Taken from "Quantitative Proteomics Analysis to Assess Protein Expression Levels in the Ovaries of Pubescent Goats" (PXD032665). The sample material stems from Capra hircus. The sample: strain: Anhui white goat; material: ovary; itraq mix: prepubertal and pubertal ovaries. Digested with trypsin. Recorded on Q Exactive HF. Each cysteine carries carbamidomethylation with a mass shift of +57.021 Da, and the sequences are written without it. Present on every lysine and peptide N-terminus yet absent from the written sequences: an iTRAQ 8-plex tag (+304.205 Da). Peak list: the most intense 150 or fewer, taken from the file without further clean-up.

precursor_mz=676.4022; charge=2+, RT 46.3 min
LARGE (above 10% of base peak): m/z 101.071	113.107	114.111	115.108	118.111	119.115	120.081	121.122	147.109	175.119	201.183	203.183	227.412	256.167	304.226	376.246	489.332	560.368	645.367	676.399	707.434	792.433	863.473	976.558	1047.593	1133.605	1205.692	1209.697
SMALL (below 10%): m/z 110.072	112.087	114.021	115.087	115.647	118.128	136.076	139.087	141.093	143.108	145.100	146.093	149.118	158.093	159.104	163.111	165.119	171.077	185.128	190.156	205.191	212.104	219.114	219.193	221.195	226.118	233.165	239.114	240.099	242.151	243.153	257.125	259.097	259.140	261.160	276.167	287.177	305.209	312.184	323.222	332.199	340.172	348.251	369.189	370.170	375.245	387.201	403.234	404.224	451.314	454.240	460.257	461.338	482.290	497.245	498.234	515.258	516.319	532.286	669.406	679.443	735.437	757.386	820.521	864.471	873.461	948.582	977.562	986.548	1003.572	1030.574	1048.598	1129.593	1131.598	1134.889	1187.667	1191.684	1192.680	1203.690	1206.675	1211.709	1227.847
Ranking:
1. AIAFLQQTR (confidence 99%)
Modifications: only the fixed ones | Chemical formula: C54[13C]7H102N17[15N]O16 | Theoretical neutral mass: 1350.7926 Da | Mass error: -2.1 ppm | Measured neutral mass: 1350.790 Da
Fragment assignments:
175.119: y1
276.167: y2
404.224: y3
532.286: y4
645.367: y5
792.433: y6
863.473: y7
976.558: y8
376.246: b1
489.332: b2
560.368: b3
707.434: b4
820.521: b5
948.582: b6
158.093: y1-NH3
259.140: y2-NH3
387.201: y3-NH3
515.258: y4-NH3
348.251: a1
461.338: a2
679.443: a4
676.399: precursor++
332.199: internal IAF
460.257: internal AFLQ
101.071: immonium Q
112.087: immonium R-NH3
113.107: tag reporter
114.111: tag reporter
115.108: tag reporter
118.111: tag reporter
119.115: tag reporter
121.122: tag reporter
864.471: y7 iso1
977.562: y8 iso1